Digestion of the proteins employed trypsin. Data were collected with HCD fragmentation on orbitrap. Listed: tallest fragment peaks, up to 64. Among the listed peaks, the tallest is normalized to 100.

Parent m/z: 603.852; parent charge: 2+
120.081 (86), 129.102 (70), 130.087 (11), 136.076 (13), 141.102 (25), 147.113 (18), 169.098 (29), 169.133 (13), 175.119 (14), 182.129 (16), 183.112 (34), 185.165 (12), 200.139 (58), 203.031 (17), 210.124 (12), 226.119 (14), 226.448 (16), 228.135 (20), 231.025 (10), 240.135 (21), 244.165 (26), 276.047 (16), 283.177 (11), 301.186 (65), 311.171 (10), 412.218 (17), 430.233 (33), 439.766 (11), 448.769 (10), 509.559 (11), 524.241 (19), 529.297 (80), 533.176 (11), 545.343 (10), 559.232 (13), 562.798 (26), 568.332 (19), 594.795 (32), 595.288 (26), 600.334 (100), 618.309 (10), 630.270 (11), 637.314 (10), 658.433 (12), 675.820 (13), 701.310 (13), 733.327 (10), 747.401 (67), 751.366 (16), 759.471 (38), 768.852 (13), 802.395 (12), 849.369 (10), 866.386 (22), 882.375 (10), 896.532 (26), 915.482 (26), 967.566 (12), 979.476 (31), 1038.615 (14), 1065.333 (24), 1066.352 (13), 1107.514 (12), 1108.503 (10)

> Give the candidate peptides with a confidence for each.
APAAHTLVSALR
Certainty: 99%

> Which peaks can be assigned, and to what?
175.12,y1+
545.34,y5+
658.43,y6+
759.47,y7+
896.53,y8+
448.77,y8++
967.57,y9+
1038.62,y10+
568.33,y11++
169.10,b2+
240.14,b3+
311.17,b4+
439.77,y8-H2O++
141.10,a2+
283.18,a4+

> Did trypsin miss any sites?
There are none.

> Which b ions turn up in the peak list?
b2, b3 and b4.